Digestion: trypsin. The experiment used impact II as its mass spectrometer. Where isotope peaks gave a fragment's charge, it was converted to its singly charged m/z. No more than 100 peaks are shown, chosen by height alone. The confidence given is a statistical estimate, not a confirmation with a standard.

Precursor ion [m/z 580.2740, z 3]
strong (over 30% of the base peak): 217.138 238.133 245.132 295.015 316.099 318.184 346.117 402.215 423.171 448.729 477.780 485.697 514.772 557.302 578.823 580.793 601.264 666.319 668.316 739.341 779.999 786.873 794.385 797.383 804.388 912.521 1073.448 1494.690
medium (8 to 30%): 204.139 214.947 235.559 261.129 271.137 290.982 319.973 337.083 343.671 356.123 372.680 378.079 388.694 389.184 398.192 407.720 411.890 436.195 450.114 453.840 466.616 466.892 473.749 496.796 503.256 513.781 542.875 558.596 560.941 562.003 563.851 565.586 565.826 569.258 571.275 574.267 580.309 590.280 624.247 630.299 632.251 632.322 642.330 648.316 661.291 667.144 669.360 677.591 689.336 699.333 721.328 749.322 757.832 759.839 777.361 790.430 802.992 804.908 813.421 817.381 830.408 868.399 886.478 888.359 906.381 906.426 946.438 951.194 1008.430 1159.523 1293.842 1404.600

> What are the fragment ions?
* 217.138 = a2
* 245.132 = b2
* 318.184 = y3
* 389.184 = y7-17^2+
* 503.256 = y5
* 574.267 = precursor-18^3+
* 666.319 = y6
* 739.341 = y13-17^2+
* 759.839 = b13-17^2+
* 777.361 = y7-17
* 794.385 = y7
* 804.388 = y14^2+
* 817.381 = b7
* 1404.600 = b12-17
* 1494.690 = y13

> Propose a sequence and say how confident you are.
MLGKEEEQQYGQNGK, secure, 99%

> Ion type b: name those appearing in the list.
b2 and b7.

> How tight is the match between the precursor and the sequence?
Calculated m/z 580.2737 implies an error of +0.6 ppm.